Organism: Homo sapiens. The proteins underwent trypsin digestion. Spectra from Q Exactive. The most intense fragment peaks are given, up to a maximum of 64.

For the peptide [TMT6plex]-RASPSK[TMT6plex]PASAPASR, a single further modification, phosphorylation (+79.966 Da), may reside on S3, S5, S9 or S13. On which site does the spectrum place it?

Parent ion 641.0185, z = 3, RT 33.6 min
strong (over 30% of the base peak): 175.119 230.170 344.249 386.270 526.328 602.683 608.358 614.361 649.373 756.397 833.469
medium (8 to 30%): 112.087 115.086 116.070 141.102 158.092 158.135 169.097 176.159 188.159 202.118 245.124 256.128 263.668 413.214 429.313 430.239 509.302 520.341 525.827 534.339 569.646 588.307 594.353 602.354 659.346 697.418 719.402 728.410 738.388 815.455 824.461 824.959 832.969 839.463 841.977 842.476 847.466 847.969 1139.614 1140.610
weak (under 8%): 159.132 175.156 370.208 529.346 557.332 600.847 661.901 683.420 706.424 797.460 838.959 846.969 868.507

S3 fits y_10 2+ at 600.847 and y_11 2+ at 649.373; the alternative, S5, fails to. The evidence from y_11 2+ at 649.373, y_7 at 659.346 and y_8 at 756.397 fits S3 and not S9. Fits S3, not S13: y_4 at 430.239, y_11 2+ at 649.373 and y_8 at 756.397. The modification is assigned to S3: [TMT6plex]-RAS[Phospho]PSK[TMT6plex]PASAPASR.

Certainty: very strong, 99%
Peak annotations: [(608.36, "precursor-H3PO4 3+"), (526.33, "b_3-H3PO4"), (756.40, "y_8"), (649.37, "y_11 2+"), (230.17, "whole tag"), (175.12, "y_1"), (386.27, "b_1"), (430.24, "y_4"), (413.21, "y_4-NH3"), (169.10, "int PA"), (112.09, "imm R-NH3"), (534.34, "b_6-H3PO4 2+"), (697.42, "b_10-H3PO4 2+"), (719.40, "y_13-H3PO4 2+"), (263.67, "b_3-H3PO4 2+"), (158.09, "y_1-NH3"), (245.12, "y_2-NH3"), (659.35, "y_7"), (141.10, "int PA-CO"), (738.39, "y_8-H2O"), (588.31, "y_6"), (256.13, "int PAS"), (429.31, "a_2"), (557.33, "y_9 2+"), (661.90, "b_9-H3PO4 2+"), (600.85, "y_10 2+")]